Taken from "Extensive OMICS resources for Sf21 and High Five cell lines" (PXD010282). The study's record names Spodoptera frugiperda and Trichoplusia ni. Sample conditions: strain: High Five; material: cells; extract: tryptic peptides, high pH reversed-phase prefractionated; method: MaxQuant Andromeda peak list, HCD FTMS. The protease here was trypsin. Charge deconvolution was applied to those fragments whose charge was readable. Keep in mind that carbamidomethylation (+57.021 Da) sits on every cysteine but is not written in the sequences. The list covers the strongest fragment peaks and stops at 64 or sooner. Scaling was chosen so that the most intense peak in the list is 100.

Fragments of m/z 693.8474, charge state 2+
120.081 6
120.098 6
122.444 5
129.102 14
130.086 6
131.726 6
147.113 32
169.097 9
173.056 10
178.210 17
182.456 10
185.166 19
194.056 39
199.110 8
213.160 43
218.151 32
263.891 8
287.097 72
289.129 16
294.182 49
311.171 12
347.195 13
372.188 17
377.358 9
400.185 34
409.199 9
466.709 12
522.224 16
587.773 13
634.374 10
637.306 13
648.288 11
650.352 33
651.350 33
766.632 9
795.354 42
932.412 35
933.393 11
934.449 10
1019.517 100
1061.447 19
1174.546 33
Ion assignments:
120.081: imm. F
129.102: y1-H2O
130.086: y1-NH3
147.113: y1
185.166: a2
213.160: b2
218.151: y2
347.195: y3
466.709: y8++
522.224: y9-H2O++
587.773: y10++
637.306: y11++
648.288: y6
795.354: y7
932.412: y8
1061.447: y9
1174.546: y10
Best match: IVLEHFDADEAK
Confidence: 99%
Other candidates: none close
Precursor mass error: -1.8 ppm
Bonds covered: 9 of 11
Protein match: Probable Rho GTPase-activating protein CG5521 isoform X1 (LOC113498720, A0A7E5W1Z6)